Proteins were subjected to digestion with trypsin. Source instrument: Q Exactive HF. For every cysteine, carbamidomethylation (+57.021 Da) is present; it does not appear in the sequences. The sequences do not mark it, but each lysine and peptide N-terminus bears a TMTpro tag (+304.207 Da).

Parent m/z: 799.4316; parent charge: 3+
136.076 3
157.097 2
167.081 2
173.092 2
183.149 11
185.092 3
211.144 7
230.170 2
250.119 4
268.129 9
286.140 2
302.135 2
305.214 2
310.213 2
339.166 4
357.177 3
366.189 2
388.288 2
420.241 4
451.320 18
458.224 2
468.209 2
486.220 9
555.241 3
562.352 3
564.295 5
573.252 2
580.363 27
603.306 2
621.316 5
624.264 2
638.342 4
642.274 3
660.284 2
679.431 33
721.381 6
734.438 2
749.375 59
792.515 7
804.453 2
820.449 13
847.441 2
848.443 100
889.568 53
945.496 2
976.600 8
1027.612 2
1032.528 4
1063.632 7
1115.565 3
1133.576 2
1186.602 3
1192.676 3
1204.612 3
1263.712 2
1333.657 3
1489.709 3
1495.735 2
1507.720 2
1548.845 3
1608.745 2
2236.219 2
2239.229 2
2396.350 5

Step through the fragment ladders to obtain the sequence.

The neutral mass is 2395.273 Da for the 3+ precursor at m/z 799.4316.

For the y series, read from the C-terminus and start from water plus a proton (19.018):
y1 451.320: +432.302 = K(+304.21)
y2 580.363: +129.043 = E
y3 679.431: +99.068 = V
y4 792.515: +113.084 = L/I
y5 889.568: +97.053 = P
y6 976.600: +87.032 = S
y7 1063.632: +87.032 = S
y8 1192.676: +129.044 = E
y9 1263.712: +71.036 = A
y 1548.845: +285.133 = a gap (could be E + R, or V + W, in either order)
From: last y ion; to: whole peptide (MH+); difference: 847.44 = a gap that this step does not resolve

Take a proton (1.007) as the start and read the b series from the N-terminus:
b1 420.241: +419.234 = D with the terminal +304.21
b3 564.295: +144.054 = a gap (could be G + S, in either order)
b4 621.316: +57.021 = G
b5 749.375: +128.059 = Q
b6 848.443: +99.068 = V
b7 945.496: +97.053 = P
b8 1032.528: +87.032 = S
b9 1133.576: +101.048 = T
b10 1204.612: +71.036 = A
b11 1333.657: +129.045 = E
b13 1507.720: +174.063 = maybe S + S

Combined: D[144.054 Da]GQVPSTAESSPLVEK. These steps give only the mass of each gap. L = Leu or Ile.

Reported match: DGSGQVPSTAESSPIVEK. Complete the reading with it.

144.054: GS, 144.053 by calculation
The peptide's calculated mass is 2395.273 Da.

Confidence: 99%
Interpreted peaks:
y(1): 451.32
y(2): 580.36
y(3): 679.43
y(4): 792.52
y(5): 889.57
y(6): 976.60
y(7): 1063.63
y(8): 1192.68
y(9): 1263.71
y(12): 1548.85
b(1): 420.24
b(3): 564.30
b(4): 621.32
b(5): 749.38
b(6): 848.44
b(7): 945.50
b(8): 1032.53
b(9): 1133.58
b(10): 1204.61
b(11): 1333.66
b(13): 1507.72
y(2)-H2O: 562.35
b(4)-H2O: 603.31
b(9)-H2O: 1115.57
b(10)-H2O: 1186.60
b(13)-H2O: 1489.71
a(5): 721.38
a(6): 820.45
internal PS-CO: 157.10
internal PS-H2O: 167.08
internal TA: 173.09
internal PI-CO: 183.15
internal PS: 185.09
internal PI: 211.14
internal PST-H2O: 268.13
internal PST: 286.14
internal TAE: 302.14
internal PIV: 310.21
internal PSTA: 357.18
internal PSTAE: 486.22
internal PSTAES: 573.25
intact tag: 305.21